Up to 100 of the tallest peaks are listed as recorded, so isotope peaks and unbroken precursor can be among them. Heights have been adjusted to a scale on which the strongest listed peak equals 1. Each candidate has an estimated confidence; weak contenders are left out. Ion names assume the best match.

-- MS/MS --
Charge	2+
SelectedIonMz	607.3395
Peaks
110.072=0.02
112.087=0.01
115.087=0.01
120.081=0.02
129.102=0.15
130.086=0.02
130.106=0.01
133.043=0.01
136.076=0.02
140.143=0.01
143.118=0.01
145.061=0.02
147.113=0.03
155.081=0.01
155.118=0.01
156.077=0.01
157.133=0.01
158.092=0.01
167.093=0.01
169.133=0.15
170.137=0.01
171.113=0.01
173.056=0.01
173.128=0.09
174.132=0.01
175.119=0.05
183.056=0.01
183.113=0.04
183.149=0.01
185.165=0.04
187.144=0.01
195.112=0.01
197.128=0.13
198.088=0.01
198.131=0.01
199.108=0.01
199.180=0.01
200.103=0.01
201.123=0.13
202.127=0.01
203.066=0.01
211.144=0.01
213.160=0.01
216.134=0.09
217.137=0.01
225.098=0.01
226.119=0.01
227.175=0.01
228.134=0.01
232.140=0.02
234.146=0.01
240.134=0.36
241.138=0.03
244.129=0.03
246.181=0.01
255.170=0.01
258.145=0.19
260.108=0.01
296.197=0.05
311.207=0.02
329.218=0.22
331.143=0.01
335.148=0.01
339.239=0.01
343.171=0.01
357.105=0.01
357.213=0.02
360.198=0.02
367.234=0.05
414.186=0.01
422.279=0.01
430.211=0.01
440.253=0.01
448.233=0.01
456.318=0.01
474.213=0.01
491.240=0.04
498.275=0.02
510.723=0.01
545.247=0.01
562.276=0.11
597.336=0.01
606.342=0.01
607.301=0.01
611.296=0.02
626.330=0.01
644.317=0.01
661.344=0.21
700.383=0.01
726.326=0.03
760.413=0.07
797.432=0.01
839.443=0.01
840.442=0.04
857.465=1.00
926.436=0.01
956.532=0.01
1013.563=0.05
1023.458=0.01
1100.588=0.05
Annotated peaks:
- 175.119: y1
- 232.140: y2
- 360.198: y3
- 491.240: y4
- 562.276: y5
- 661.344: y6
- 760.413: y7
- 857.465: y8
- 956.532: y9
- 1013.563: y10
- 1100.588: y11
- 201.123: b2
- 258.145: b3
- 357.213: b4
- 158.092: y1-NH3
- 343.171: y3-NH3
- 474.213: y4-NH3
- 545.247: y5-NH3
- 644.317: y6-NH3
- 840.442: y8-NH3
- 183.113: b2-H2O
- 240.134: b3-H2O
- 173.128: a2
- 329.218: a4
- 143.118: int VA-CO
- 145.061: int SG
- 169.133: int VP-CO
- 171.113: int VA
- 197.128: int VP
- 226.119: int SGV-H2O
- 244.129: int SGV
- 260.108: int MQ
- 296.197: int VPV
- 331.143: int AMQ
- 367.234: int PVVA
- 430.211: int VAMQ
- 498.275: int PVVAM
- 626.330: int PVVAMQ
- 112.087: imm. R-NH3
- 170.137: int VP-CO+i
- 174.132: a2+i
- 198.131: int VP+i
- 202.127: b2+i
- 241.138: b3-H2O+i
Top candidate: ISGVPVVAMQGR (99%)
Mods: none
Molecular formula: C52H92N16O15S
Calculated mass: 1212.6649 Da
Precursor mass error: -0.4 ppm
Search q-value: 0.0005
Residues whose order the peaks leave open: none

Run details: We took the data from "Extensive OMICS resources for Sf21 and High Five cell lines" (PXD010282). Species in the dataset: Spodoptera frugiperda and Trichoplusia ni. Digestion was done with trypsin. Charge deconvolution was applied to those fragments whose charge was readable.